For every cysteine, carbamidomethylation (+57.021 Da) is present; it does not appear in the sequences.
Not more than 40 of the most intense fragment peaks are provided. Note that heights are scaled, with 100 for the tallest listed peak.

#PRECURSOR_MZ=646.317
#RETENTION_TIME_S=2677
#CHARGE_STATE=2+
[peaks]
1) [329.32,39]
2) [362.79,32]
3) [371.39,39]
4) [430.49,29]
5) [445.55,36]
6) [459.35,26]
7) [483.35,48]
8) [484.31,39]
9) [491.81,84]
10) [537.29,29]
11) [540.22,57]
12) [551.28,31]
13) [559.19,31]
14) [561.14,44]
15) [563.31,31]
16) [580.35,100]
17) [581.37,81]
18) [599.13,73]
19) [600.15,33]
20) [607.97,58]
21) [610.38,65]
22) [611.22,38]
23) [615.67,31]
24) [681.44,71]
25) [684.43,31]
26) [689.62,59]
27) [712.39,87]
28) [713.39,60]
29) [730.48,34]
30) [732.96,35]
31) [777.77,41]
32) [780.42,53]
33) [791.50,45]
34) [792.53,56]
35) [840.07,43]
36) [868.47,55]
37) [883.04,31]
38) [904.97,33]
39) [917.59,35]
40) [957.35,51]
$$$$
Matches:
  [Gln->pyro-Glu]-QLQEETPPGGPR	90%
Modified residues: cyclisation to pyroglutamate on the N-terminus; Formula: C55H86N16O20; Backbone bonds with an ion: 4 of 11; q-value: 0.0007; Precursor neutral mass: 1290.619 Da; Order taken from the database: Q1-E5, P8-G9, G10-R12
Fragment matches:
y3+: 329.32
y5+: 483.35
y6+: 580.35
y7+: 681.44
b6+: 712.39

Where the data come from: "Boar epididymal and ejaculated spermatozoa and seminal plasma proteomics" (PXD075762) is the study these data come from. Species of origin: Sus scrofa domesticus. Sample details: strain: Pietrain; material: epididymal spermatozoa; health: mature fertile; fraction: gel band 16; extract: SDS extraction, SDS-PAGE in-gel tryptic digest. Protease: trypsin. Acquisition: CID on LTQ Orbitrap Velos. Low-resolution MS/MS; allow 0.5 m/z on fragment masses.